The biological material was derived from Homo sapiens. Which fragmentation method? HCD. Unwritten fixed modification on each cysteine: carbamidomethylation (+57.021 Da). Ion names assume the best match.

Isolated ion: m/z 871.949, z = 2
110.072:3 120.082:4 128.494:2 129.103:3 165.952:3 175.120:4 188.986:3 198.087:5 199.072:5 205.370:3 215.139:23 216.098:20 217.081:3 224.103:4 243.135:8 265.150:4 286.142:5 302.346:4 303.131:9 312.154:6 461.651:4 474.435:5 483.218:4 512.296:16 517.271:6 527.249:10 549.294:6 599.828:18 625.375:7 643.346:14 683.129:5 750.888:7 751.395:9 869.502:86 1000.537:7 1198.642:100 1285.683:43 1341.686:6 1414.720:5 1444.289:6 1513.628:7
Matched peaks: 175.12 y1 +R; 512.30 y4 +SLH; 625.38 y5 +L; 869.50 y7 +PF; 1000.54 y8 +M; 1198.64 y10 +PT; 599.83 y10 2+; 1285.68 y11 +S; 643.35 y11 2+; 750.89 y13 2+ +SQ; 243.14 b2 +EI; 312.15 b3-H2O; 527.25 b5-H2O; 1414.72 b13-NH3; 215.14 a2; 198.09 SQ-H2O internal; 216.10 SQ internal; 286.14 SPT internal; 303.13 SQS internal; 110.07 immonium H; 120.08 immonium F; 751.40 y13 2+ M+1
Plausible peptides:
- EISQSPTMPFLSLHR, very high, 99%
Mods: none | Elemental formula: C77H123N21O23S | Calculated mass: 1741.8821 Da | Intensity explained: 83% | Protein match: TIR domain-containing adapter molecule 1 (TICAM1, Q8IUC6) | Species: Homo sapiens | Neutral mass: 1741.883 Da